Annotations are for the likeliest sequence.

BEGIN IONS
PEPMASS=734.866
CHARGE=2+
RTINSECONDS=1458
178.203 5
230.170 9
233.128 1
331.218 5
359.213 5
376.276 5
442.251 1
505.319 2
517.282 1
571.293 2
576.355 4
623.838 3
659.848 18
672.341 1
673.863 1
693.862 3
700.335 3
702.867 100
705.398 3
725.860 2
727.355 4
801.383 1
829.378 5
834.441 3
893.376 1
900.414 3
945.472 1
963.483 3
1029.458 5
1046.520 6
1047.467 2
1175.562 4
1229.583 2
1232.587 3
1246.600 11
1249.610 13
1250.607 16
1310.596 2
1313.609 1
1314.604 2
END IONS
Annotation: {"y1": 376.276, "y2": 505.319, "y3": 576.355, "y4": 705.398, "y5": 834.441, "y6": 963.483, "b1": 359.213, "b5": 893.376, "y6-H2O": 945.472, "y7-CH4SO": 1046.520, "b2-CH4SO": 442.251, "b3-CH4SO": 571.293, "b4-CH4SO": 700.335, "b5-CH4SO": 829.378, "b6-CH4SO": 900.414, "b7-CH4SO": 1029.458, "a1": 331.218, "prec-CH4SO++": 702.867, "prec-H2O++": 725.860, "intact tag": 230.170}
Potential peptides: {"(tmt)-EM(ox)EEEAEK(tmt)": 0.90}
Elemental formula: C55[13C]8H103N11[15N]2O24S
Calculated mass: 1467.7169 Da
Intensity explained: 64%
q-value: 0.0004
Neutral mass: 1467.717 Da

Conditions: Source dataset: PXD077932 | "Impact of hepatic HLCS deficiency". The sample originates from Mus musculus. Peptides were produced with trypsin as the protease. Tandem mass spectra were obtained on Orbitrap Fusion Lumos by means of HCD fragmentation.